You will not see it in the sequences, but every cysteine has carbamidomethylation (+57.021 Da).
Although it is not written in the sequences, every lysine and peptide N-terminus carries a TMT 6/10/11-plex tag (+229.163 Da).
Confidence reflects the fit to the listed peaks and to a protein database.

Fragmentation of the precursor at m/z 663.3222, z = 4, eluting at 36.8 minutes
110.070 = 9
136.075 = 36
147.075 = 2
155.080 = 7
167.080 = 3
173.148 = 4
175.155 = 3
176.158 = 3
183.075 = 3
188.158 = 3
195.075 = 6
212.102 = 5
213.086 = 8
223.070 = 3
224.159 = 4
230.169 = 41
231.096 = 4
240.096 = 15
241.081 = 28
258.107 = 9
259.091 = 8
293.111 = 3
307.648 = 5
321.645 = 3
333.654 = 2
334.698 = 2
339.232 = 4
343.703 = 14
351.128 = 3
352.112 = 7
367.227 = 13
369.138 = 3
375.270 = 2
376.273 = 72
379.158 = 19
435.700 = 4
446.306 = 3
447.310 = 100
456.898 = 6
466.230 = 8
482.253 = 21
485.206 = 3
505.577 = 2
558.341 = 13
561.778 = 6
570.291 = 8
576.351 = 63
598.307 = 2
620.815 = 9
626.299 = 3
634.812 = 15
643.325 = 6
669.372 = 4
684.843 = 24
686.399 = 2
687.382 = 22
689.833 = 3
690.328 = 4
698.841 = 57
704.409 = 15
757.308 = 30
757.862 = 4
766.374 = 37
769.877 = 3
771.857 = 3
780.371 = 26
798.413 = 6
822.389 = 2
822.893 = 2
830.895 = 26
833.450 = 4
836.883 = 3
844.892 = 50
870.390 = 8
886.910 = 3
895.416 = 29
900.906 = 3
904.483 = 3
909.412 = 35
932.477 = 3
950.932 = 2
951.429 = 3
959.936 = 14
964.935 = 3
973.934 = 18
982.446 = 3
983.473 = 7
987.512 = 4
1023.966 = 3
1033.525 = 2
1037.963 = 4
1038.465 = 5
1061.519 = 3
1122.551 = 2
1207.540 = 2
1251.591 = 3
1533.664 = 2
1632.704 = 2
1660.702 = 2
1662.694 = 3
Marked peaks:
- 376.273: y1
- 447.310: y2
- 224.159: y2^2
- 576.351: y3
- 704.409: y4
- 833.450: y5
- 367.227: b1
- 482.253: b2
- 321.645: b3^2
- 757.308: b4
- 379.158: b4^2
- 870.390: b5
- 435.700: b5^2
- 983.473: b6
- 570.291: b7^2
- 634.812: b8^2
- 698.841: b9^2
- 466.230: b9^3
- 780.371: b10^2
- 844.892: b11^2
- 909.412: b12^2
- 973.934: b13^2
- 1037.963: b14^2
- 558.341: y3-H2O
- 686.399: y4-H2O
- 687.382: y4-NH3
- 343.703: y4-H2O^2
- 1122.551: b7-NH3
- 561.778: b7-NH3^2
- 1251.591: b8-NH3
- 626.299: b8-NH3^2
- 689.833: b9-H2O^2
- 690.328: b9-NH3^2
- 771.857: b10-NH3^2
- 900.906: b12-NH3^2
- 964.935: b13-H2O^2
- 339.232: a1
- 231.096: internal EE-CO
- 240.096: internal EQ-H2O
- 241.081: internal EE-H2O
- 258.107: internal EQ
- 259.091: internal EE
- 293.111: internal YE
- 110.070: imm. H
- 136.075: imm. Y
- 230.169: intact tag
- 1038.465: b14^2+i
First choice: HDCDLLREQYEEEQEAK
Conf.: high, 99%
Modified residues: only the fixed ones
Precursor mass error: -5.6 ppm
Bond coverage: 16 of 16
Neutral mass: 2649.260 Da
Stretches of unproven order: none

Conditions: Proteins were digested with trypsin. Peptides were fragmented with HCD.